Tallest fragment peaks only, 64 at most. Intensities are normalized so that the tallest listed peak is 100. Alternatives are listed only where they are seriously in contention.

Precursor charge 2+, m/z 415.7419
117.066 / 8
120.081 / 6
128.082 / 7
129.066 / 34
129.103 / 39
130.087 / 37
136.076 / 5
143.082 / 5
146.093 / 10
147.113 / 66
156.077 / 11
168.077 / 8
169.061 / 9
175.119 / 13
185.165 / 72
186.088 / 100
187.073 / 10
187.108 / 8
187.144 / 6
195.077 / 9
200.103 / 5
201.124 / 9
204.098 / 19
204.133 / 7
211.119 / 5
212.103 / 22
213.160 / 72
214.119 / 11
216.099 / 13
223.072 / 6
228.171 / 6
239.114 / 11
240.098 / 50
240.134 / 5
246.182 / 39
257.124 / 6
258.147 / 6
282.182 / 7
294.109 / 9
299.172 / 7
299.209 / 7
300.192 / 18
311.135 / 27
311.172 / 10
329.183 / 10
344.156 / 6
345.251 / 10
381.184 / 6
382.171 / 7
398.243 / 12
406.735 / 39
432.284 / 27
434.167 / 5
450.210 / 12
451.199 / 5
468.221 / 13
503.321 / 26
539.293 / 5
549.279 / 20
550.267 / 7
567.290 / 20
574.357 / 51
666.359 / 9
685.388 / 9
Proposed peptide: QQAASVVK [99%]
PTMs: none
Molecular formula: C35H63N11O12
Monoisotopic mass: 829.4658 Da
Precursor mass error: +4.2 ppm
Bonds covered: 6 of 7
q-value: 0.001
Protein: Adenylosuccinate lyase (ADSL, P30566)
Protein's organism: Homo sapiens
Measured neutral mass: 829.469 Da
Order not fixed by the main ion series: none
Annotation: 147.113 = y(1) +K; 246.182 = y(2) +V; 345.251 = y(3) +V; 432.284 = y(4) +S; 503.321 = y(5) +A; 574.357 = y(6) +A; 257.124 = b(2) +QQ; 129.103 = y(1)-18; 130.087 = y(1)-17; 228.171 = y(2)-18; 685.388 = y(7)-17; 239.114 = b(2)-18; 240.098 = b(2)-17; 311.135 = b(3)-17; 381.184 = b(4)-18; 382.171 = b(4)-17; 468.221 = b(5)-18; 567.290 = b(6)-18; 666.359 = b(7)-18; 406.735 = prec-18^2; 240.134 = internal ASV-18; 258.147 = internal ASV; 329.183 = internal AASV

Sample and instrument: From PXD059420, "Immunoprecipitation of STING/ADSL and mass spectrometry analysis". This one is from Homo sapiens. Conditions of this sample: strain: BT-549; material: cells; genotype: Flag-STING expression; treatment: anti-Flag immunoprecipitation. Cleaved with trypsin. Note that the data were acquired on LTQ Orbitrap Elite with HCD fragmentation.